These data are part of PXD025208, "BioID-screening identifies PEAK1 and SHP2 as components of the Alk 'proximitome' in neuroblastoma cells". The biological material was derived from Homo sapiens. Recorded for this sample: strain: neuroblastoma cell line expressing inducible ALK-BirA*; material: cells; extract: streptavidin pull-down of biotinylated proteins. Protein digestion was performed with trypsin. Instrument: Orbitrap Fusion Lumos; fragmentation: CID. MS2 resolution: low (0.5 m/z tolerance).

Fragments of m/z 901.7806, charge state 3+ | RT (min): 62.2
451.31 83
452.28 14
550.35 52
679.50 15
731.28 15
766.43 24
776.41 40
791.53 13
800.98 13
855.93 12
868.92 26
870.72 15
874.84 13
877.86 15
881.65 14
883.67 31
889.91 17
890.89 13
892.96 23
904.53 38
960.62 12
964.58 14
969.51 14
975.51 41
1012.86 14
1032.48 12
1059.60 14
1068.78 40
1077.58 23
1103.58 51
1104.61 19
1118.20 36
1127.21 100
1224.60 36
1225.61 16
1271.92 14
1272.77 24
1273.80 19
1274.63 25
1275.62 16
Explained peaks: 451.31: y1 +K[TMTpro], 550.35: y2 +V, 679.50: y3 +E, 766.43: y4 +S, 800.98: y11++, 964.58: y15++, 776.41: b5, 904.53: b6 +Q, 975.51: b7 +A, 1032.48: b8 +G, 1103.58: b9 +A, 731.28: b13++, 969.51: b16++ +W[Dioxidation]EE, 1012.86: b17++ +S, 1077.58: b18++ +E, 1127.21: b19++ +V, 1224.60: y7-H2O, 855.93: y13-H2O++, 960.62: b16-H2O++, 1118.20: b19-H2O++, 452.28: y1 iso1, 1104.61: b9 iso1
Likeliest peptide: [TMTpro]-AEASIQAGAGDGEW[Dioxidation]EESEVK[TMTpro] - high
Molecular formula: C102[13C]14H181N25[15N]4O44
Monoisotopic mass: 2702.3168 Da
Mass error: +1.2 ppm
Explained intensity: 66%
Bonds covered: 10 of 19
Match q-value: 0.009
Organism: Homo sapiens